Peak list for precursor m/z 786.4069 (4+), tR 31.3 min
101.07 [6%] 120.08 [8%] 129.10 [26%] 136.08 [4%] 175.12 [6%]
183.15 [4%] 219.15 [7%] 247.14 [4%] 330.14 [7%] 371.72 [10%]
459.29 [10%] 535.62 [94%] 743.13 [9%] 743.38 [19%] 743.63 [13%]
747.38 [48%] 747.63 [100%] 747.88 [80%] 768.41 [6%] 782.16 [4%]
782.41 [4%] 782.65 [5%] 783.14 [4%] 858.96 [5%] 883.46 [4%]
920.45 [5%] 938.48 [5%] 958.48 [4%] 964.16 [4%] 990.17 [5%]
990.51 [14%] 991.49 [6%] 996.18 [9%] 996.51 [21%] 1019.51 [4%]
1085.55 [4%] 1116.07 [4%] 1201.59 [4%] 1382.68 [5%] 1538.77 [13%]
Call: GVPLEETDERILADYRVPMTDRGPSVAR
Probability correct: 60%
Observed mass: 3141.598 Da
Fragment annotation: 129.10 a2; 136.08 immonium Y; 175.12 y1; 371.72 y7(2+); 535.62 y14(3+); 747.38 y26(4+); 747.63 y26(4+) iso1; 747.88 y26(4+) iso2; 782.16 prec-NH3(4+); 782.41 prec-NH3(4+) iso1; 782.65 prec-NH3(4+) iso2; 990.17 b27(3+); 990.51 b27(3+) iso1; 996.18 y26(3+); 996.51 y26(3+) iso1; 1538.77 b14

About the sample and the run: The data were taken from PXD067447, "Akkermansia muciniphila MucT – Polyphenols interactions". The analysed material came from Akkermansia muciniphila ATCC BAA-835. Conditions of this sample: strain: MucT (ATCC BAA-835); material: cells; medium: basal medium; treatment: vehicle control; time: 12 h. The peptides result from digestion with trypsin. MS2 spectra: HCD, acquired on Orbitrap Exploris 480.